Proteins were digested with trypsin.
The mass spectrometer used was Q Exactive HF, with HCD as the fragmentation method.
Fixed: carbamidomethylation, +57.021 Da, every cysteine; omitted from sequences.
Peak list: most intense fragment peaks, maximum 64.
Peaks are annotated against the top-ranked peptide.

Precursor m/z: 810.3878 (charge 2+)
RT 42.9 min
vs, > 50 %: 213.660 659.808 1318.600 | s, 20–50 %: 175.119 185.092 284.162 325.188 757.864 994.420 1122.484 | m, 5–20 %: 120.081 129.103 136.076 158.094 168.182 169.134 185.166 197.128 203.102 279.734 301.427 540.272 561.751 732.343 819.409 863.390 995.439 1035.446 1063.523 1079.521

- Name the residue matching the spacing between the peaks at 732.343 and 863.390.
  Gap: 131.047 | Match: methionine (M) | Residue mass: 131.040

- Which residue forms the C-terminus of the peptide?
  Arginine, symbol R.

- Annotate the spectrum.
  136.076 = imm(Y), 158.094 = y_1-NH3, 169.134 = int VP-CO, 175.119 = y_1, 185.092 = b_2-H2O, 197.128 = int VP, 203.102 = b_2, 284.162 = b_3-H2O, 325.188 = int PVQ, 561.751 = y_8^2, 659.808 = y_10^2, 732.343 = y_5, 863.390 = y_6, 994.420 = y_7, 1122.484 = y_8, 1318.600 = y_10

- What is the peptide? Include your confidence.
  TTVPVQMMHQYER [almost certain]

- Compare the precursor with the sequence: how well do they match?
  Using the theoretical m/z of 810.3871, one obtains an error of +0.9 ppm.

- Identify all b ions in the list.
  b2.